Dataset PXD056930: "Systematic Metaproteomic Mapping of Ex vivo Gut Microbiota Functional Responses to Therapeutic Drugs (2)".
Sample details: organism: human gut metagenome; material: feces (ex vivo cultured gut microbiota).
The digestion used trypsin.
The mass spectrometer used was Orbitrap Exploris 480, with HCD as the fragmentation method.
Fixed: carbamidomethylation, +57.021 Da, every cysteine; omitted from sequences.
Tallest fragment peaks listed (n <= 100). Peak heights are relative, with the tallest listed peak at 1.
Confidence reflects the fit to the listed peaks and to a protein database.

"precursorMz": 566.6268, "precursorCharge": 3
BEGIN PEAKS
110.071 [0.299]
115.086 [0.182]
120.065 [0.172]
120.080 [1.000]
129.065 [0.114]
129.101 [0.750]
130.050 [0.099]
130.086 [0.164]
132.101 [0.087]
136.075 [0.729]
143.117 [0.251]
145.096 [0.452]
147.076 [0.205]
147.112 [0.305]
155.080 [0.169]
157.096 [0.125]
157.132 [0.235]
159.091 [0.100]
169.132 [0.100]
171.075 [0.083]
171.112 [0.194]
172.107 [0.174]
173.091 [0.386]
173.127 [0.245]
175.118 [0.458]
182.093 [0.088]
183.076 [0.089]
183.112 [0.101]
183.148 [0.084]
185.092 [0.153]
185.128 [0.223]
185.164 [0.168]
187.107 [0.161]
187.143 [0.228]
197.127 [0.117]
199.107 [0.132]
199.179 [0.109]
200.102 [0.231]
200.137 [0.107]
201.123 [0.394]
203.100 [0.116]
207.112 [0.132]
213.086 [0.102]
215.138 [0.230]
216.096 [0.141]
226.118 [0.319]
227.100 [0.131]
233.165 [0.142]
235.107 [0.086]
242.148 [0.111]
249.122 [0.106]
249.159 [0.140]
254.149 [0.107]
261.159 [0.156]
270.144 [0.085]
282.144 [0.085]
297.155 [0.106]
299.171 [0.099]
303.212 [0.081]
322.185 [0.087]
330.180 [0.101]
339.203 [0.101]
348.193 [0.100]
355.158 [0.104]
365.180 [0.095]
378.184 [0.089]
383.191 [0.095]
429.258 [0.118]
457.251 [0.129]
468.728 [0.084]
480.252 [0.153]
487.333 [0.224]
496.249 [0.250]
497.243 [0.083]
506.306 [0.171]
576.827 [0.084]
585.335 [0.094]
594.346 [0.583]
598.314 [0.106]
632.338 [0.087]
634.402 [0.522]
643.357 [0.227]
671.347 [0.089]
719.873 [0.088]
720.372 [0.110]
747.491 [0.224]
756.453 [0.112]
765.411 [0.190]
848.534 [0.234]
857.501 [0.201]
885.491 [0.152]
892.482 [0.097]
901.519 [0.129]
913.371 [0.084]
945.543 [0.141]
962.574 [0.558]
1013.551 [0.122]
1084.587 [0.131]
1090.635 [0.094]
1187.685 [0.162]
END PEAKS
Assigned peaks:
- y1, 175.118
- y4, 506.306
- y5++, 322.185
- y6, 756.453
- y7, 885.491
- y8, 1013.551
- y9, 1084.587
- y11++, 671.347
- y12++, 719.873
- y12+++, 480.252
- b2, 173.091
- y10-NH3++, 598.314
- b2-H2O, 155.080
- a2, 145.096
- PEQ internal, 355.158
- immonium H, 110.071
- immonium F, 120.080
- y12++ iso1, 720.372
Interpretation: TASPEQAQEIHAFIR
Conf.: very high
Modified residues: none; Elemental formula: C74H116N22O24; Monoisotopic mass: 1696.8533 Da; Mass error: +3.1 ppm; Explained intensity: 23%; Neutral mass: 1696.859 Da